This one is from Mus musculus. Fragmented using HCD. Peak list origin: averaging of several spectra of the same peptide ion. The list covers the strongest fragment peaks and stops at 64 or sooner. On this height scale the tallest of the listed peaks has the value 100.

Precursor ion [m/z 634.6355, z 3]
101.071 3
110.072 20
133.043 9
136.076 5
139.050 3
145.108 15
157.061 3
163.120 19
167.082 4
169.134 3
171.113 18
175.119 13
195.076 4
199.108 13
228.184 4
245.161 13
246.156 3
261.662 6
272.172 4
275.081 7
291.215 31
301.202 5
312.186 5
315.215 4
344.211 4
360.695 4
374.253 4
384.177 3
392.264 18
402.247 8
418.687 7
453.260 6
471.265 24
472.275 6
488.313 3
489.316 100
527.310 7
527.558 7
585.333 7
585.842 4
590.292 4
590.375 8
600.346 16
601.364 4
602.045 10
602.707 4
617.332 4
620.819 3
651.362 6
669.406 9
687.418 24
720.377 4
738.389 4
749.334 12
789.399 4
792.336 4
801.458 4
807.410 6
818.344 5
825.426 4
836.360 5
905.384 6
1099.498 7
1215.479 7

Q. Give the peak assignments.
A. 133.043 [immonium C(cam)] | 145.108 [intact tag] | 171.113 [internal-PT-CO] | 199.108 [internal-PT] | 245.161 [y3++] | 275.081 [internal-C(cam)N] | 291.215 [y1+] | 315.215 [b2+] | 344.211 [y5++] | 374.253 [a3+] | 392.264 [y2+] | 402.247 [b3+] | 471.265 [b4-H3PO4+] | 472.275 [b4-H3PO4+ isotope] | 489.316 [y3+] | 669.406 [y5-H2O+] | 687.418 [y5+] | 749.334 [b6-H2O+] | 801.458 [y6+] | 836.360 [b7-H2O+] | 1215.479 [b10+]

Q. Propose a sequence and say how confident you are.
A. (itraq4)-LGSS(ph)PTSSC(cam)NPTPTK(itraq4)
Confidence: high